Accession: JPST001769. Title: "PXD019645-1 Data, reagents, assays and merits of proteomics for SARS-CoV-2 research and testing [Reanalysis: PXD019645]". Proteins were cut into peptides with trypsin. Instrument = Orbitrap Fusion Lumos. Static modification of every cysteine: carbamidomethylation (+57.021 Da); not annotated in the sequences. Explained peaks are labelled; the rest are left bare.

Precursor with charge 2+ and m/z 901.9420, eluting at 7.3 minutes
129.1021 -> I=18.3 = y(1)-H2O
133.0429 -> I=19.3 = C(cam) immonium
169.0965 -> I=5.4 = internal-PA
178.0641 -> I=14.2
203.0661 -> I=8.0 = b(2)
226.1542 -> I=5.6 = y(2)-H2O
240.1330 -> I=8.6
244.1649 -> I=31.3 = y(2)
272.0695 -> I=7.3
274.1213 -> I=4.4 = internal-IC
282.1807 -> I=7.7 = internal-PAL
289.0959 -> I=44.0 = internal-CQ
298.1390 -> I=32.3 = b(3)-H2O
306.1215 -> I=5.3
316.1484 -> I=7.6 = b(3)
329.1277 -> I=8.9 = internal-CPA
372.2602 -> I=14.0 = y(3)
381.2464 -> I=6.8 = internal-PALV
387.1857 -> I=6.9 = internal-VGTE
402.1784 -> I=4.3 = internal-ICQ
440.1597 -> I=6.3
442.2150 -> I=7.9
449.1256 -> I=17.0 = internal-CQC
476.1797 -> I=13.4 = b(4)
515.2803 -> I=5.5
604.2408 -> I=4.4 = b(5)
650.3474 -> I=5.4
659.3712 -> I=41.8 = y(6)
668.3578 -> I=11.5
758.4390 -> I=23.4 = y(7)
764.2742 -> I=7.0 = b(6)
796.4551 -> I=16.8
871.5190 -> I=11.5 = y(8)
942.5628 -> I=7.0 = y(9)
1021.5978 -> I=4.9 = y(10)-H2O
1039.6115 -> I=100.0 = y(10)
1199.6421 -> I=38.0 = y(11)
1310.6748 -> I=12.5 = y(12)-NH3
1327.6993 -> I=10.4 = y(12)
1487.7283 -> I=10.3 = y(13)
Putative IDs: {"DSICQCPALVGTEKPK": "99%"}
Modified residues: only the fixed ones; Elemental formula: C75H127N21O26S2; Theoretical neutral mass: 1801.8703 Da; Backbone bonds with an ion: 11 of 15